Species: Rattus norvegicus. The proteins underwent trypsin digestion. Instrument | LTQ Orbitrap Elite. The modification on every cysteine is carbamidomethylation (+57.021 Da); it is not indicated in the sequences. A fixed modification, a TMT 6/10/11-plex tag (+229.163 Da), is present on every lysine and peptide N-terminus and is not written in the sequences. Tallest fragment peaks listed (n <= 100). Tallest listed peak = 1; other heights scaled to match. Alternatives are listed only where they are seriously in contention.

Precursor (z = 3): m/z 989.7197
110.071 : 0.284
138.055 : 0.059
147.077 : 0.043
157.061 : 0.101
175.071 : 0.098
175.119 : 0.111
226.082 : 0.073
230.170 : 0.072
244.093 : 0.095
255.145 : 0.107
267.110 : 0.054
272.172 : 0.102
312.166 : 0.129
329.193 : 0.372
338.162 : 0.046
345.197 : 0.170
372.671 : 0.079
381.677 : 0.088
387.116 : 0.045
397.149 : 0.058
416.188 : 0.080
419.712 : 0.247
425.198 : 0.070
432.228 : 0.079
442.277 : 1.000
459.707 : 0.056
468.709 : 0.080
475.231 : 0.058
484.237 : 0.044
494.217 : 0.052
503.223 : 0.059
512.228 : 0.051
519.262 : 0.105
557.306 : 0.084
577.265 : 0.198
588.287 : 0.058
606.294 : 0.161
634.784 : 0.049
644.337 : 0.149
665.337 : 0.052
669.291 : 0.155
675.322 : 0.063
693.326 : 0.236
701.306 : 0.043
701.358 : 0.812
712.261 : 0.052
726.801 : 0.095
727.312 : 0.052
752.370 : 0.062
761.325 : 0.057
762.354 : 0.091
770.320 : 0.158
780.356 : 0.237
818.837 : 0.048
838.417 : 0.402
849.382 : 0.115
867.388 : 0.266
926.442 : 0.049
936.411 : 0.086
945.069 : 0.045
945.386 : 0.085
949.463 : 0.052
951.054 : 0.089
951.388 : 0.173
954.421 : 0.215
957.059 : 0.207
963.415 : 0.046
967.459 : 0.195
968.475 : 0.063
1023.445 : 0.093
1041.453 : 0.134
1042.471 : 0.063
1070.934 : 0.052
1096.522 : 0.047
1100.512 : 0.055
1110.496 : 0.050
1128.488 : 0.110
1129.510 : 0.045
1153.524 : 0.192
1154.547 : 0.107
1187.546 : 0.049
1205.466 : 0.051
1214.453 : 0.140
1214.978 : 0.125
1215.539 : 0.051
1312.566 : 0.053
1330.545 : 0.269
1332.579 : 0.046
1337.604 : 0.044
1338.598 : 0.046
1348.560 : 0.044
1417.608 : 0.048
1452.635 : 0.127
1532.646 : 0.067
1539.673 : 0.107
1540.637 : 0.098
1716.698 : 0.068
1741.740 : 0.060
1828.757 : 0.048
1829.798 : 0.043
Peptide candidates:
- DSSSSSSSSSSDSDS[Phospho]DGEEHGSDIGPR	98%
Modified residues: phosphorylation on S15 | Formula: C106[13C]4H173N33[15N]O60P | Calculated monoisotopic mass: 2966.1373 Da | Mass error: -0.0 ppm | Explained intensity: 70% | Backbone bonds with an ion: 22 of 26 | Organism: Rattus norvegicus | Neutral mass: 2966.137 Da
What each peak is:
  175.12 y1
  272.17 y2
  329.19 y3
  442.28 y4
  557.31 y5
  644.34 y6
  701.36 y7
  838.42 y8
  419.71 y8++
  967.46 y9
  484.24 y9++
  1153.52 y11
  577.27 y11++
  634.78 y12++
  345.20 b1
  432.23 b2
  519.26 b3
  606.29 b4
  693.33 b5
  780.36 b6
  867.39 b7
  954.42 b8
  1041.45 b9
  1128.49 b10
  1330.55 b12
  255.15 y2-NH3
  312.17 y3-NH3
  475.23 y9-H2O++
  669.29 y13-H3PO4++
  726.80 y14-H3PO4++
  770.32 y15-H3PO4++
  588.29 b4-H2O
  762.35 b6-H2O
  849.38 b7-H2O
  936.41 b8-H2O
  1023.45 b9-H2O
  1214.45 b23-H3PO4++
  957.06 precursor-H3PO4+++
  147.08 SS-CO internal
  157.06 SS-H2O internal
  175.07 SS internal
  267.11 EH internal
  397.15 HGSD internal
  110.07 imm H
  230.17 tag ion